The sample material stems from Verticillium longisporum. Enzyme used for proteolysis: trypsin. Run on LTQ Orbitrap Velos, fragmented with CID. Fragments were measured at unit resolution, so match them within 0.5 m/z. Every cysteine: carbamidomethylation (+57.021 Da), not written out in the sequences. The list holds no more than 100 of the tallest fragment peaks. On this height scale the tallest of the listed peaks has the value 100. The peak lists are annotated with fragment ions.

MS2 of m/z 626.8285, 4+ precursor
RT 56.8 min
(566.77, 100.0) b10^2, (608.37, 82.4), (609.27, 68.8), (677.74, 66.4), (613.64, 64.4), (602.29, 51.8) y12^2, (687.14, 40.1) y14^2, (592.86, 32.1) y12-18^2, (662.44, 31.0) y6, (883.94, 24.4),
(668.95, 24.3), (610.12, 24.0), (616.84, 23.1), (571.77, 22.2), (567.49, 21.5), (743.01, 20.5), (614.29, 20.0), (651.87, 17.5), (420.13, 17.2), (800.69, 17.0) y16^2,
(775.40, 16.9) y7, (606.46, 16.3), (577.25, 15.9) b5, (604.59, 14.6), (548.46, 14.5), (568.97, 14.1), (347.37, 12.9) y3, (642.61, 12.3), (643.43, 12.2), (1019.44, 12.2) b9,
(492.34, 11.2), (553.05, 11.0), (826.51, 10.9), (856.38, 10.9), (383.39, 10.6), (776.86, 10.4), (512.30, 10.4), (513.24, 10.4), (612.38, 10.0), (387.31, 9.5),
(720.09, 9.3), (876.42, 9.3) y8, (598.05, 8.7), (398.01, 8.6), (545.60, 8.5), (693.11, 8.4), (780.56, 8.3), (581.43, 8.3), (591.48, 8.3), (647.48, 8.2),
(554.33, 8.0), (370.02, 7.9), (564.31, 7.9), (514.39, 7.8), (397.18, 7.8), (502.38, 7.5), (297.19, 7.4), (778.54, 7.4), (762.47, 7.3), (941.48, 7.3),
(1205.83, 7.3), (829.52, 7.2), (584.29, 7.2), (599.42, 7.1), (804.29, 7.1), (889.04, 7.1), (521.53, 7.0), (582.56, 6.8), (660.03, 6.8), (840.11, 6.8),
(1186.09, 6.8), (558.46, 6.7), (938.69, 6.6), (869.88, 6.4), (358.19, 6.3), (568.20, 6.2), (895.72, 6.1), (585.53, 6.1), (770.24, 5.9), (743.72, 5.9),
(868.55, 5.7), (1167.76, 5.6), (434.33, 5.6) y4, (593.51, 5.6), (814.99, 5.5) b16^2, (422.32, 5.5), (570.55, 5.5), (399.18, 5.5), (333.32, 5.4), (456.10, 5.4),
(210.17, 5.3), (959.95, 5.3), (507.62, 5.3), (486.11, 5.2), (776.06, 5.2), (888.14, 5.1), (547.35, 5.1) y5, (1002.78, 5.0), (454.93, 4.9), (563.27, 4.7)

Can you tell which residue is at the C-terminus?
K, lysine.

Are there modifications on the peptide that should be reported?
No modification to report.

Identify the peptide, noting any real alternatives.
TCDSITLNNIAVPAGTTLDLSSLK [very high]